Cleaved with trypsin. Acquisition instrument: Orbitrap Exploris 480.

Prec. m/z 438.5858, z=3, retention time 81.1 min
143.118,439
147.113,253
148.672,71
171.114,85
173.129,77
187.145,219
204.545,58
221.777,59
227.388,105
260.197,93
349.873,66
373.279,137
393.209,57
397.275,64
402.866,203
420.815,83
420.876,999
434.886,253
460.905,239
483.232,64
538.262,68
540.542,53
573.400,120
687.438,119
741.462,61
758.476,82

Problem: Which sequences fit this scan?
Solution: GIQEGAANSILIK [0.99]

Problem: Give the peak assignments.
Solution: 143.12 -> a2, 147.11 -> y1, 171.11 -> b2, 187.15 -> y3 2+, 260.20 -> y2, 373.28 -> y3, 538.26 -> b6-H2O, 573.40 -> y5, 687.44 -> y6, 741.46 -> y7-NH3, 758.48 -> y7

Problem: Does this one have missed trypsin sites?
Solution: The peptide contains none.